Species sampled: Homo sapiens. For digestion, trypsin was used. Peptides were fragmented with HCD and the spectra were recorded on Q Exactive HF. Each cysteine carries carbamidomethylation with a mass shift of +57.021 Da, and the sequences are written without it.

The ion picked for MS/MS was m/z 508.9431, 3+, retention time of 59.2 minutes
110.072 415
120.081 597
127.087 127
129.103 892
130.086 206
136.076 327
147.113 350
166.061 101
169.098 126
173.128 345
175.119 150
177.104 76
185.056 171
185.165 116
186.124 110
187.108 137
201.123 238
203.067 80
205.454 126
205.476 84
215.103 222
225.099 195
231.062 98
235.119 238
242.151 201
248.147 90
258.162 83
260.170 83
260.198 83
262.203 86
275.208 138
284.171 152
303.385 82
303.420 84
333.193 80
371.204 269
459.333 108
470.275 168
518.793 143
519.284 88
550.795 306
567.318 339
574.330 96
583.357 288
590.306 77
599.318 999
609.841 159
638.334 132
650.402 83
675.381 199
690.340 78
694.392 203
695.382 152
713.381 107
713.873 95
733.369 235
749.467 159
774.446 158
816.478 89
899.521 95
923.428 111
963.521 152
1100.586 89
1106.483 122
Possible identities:
- VDIPHM[Oxidation]DIEALKK: 0.99
Molecular formula: C67H113N17O21S
Theoretical neutral mass: 1523.8018 Da
Error: +3.7 ppm
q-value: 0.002
Species: Homo sapiens
Observed mass: 1523.807 Da
Matched peaks: 110.072: imm(H); 129.103: y1-H2O; 130.086: y1-NH3; 147.113: y1; 187.108: a2; 215.103: b2; 275.208: y2; 459.333: y4; 518.793: y9-CH4SO^2; 550.795: y9^2; 567.318: y10-CH4SO^2; 590.306: y10-H2O^2; 599.318: y10^2; 713.381: y12^2; 816.478: y7; 899.521: y8-CH4SO; 963.521: y8; 1100.586: y9